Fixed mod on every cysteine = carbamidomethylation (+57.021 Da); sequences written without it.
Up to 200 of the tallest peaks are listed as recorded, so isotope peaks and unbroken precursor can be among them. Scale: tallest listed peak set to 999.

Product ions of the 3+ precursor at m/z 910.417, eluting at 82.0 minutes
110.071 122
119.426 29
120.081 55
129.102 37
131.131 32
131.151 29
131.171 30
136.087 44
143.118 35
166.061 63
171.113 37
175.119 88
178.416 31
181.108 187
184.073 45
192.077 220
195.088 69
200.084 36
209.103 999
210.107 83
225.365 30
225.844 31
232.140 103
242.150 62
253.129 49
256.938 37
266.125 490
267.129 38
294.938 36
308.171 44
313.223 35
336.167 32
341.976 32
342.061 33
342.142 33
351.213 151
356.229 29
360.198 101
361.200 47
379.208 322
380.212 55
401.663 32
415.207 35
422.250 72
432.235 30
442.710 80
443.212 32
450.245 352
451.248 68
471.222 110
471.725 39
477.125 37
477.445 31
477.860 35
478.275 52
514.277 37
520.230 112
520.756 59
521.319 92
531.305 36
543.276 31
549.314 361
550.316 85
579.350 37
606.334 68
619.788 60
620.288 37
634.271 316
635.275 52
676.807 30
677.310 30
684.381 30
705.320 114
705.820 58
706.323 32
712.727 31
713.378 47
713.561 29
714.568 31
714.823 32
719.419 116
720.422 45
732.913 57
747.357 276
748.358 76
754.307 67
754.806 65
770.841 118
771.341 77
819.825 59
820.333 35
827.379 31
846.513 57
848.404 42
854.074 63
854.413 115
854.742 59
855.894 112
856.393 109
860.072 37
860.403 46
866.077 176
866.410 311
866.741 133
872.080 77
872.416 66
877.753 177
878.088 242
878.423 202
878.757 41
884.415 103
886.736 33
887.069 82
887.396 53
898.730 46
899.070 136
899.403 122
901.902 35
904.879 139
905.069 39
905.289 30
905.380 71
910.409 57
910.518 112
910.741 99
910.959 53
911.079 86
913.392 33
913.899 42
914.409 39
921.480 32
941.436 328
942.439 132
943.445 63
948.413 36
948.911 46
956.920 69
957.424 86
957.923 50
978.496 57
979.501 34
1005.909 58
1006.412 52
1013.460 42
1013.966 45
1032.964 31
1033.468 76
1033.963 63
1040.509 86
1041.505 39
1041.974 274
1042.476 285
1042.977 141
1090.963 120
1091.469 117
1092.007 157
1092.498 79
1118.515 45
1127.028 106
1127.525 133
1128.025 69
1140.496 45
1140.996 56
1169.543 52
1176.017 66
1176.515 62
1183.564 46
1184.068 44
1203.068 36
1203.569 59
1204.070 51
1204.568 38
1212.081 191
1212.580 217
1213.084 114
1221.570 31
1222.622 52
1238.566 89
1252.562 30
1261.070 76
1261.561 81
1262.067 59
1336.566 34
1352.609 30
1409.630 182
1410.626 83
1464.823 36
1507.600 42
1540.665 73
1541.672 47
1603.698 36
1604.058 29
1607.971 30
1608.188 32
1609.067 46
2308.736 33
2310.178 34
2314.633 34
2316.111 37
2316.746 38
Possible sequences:
1) AHGLAVGLSDGLMGNS(ph)EVGHLNCGAGR (confidence 99%)
Modifications: phosphorylation on S16 | Formula: C108H178N37O40PS2 | Theoretical neutral mass: 2728.2211 Da | Intensity explained: 72%
Identified fragments: 209.10 -> b2 | 266.13 -> b3 | 549.31 -> b6 | 450.25 -> b5 | 941.44 -> y9 | 379.21 -> b4 | 634.27 -> y6 | 1042.48 -> y21-H3PO4^2+i | 747.36 -> y7 | 1041.97 -> y21-H3PO4^2 | 878.09 -> p-H3PO4^3+i | 1212.58 -> y25-H3PO4^2+i | 878.42 -> p-H3PO4^3+2i | 1212.08 -> y25-H3PO4^2 | 181.11 -> a2 | 1409.63 -> y14-H3PO4 | 877.75 -> p-H3PO4^3 | 351.21 -> a4 | 1042.98 -> y21-H3PO4^2+2i | 904.88 -> y17^2 | 1127.53 -> y23-H3PO4^2+i | 942.44 -> y9+i | 110.07 -> imm H | 1090.96 -> y21^2 | 770.84 -> y15-H3PO4^2 | 1091.47 -> y21^2+i | 719.42 -> b8 | 1213.08 -> y25-H3PO4^2+2i | 705.32 -> y14-H3PO4^2 | 855.89 -> y17-H3PO4^2 | 520.23 -> y5 | 471.22 -> y9^2 | 856.39 -> y17-H3PO4^2+i | 1127.03 -> y23-H3PO4^2 | 232.14 -> y2 | 884.42 -> y8 | 360.20 -> y4 | 910.74 -> p^3+i | 521.32 -> a6 | 1238.57 -> y12-H3PO4 | 175.12 -> y1 | 1040.51 -> y10 | 911.08 -> p^3+2i | 957.42 -> y19-H3PO4^2+i | 550.32 -> b6+i | 1410.63 -> y14-H3PO4+i | 210.11 -> b2+i | 887.07 -> y26^3+i | 1261.56 -> y25^2+i | 442.71 -> y8^2 | 771.34 -> y15-H3PO4^2+i | 1261.07 -> y25^2 | 748.36 -> y7+i | 1540.67 -> y15-H3PO4 | 422.25 -> a5 | 905.38 -> y17^2+i | 1128.03 -> y23-H3PO4^2+2i | 195.09 -> int(HG) | 956.92 -> y19-H3PO4^2 | 606.33 -> b7 | 451.25 -> b5+i | 754.31 -> y14^2 | 1176.02 -> y23^2 | 754.81 -> y14^2+i | 943.45 -> y9+2i | 242.15 -> int(GLA) | 1176.52 -> y23^2+i | 619.79 -> y12-H3PO4^2 | 1262.07 -> y25^2+2i | 819.83 -> y15^2 | 520.76 -> y10^2 | 1005.91 -> y19^2 | 705.82 -> y14-H3PO4^2+i | 910.41 -> p^3 | 978.50 -> b11 | 1141.00 -> y22^2+i | 380.21 -> b4+i | 887.40 -> y26^3+2i | 635.28 -> y6+i | 1006.41 -> y19^2+i | 1169.54 -> y11 | 1222.62 -> b13 | 957.92 -> y19-H3PO4^2+2i | 1541.67 -> y15-H3PO4+i | 361.20 -> y4+i | 1183.56 -> y24-H3PO4^2 | 1013.97 -> y20-H3PO4^2+i | 1140.50 -> y22^2 | 720.42 -> b8+i | 308.17 -> int(HGL) | 1184.07 -> y24-H3PO4^2+i | 1013.46 -> y20-H3PO4^2 | 1507.60 -> y14 | 878.76 -> p-H3PO4^3+3i | 1041.51 -> y10+i | 471.73 -> y9^2+i | 267.13 -> b3+i | 620.29 -> y12-H3PO4^2+i | 171.11 -> int(GL) | 531.31 -> b6-H2O | 143.12 -> int(GL-CO) | 820.33 -> y15^2+i | 979.50 -> b11+i | 886.74 -> y26^3 | 443.21 -> y8^2+i | 921.48 -> b10 | 706.32 -> y14-H3PO4^2+2i | 827.38 -> y16-H3PO4^2 | 1352.61 -> y13-H3PO4 | 677.31 -> y13-H3PO4^2+i | 676.81 -> y13-H3PO4^2 | 432.24 -> b5-H2O | 1252.56 -> y25-NH3^2

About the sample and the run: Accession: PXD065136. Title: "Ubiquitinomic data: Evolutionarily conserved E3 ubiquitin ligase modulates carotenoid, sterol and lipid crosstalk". The sample under study is from Phaffia rhodozyma. Sample details: strain: CBS 6938; material: cells; time: 12 h culture; extract: K-ε-GG ubiquitin remnant peptide enrichment. The peptides result from digestion with trypsin. How were the spectra acquired? On Q Exactive HF-X, using HCD.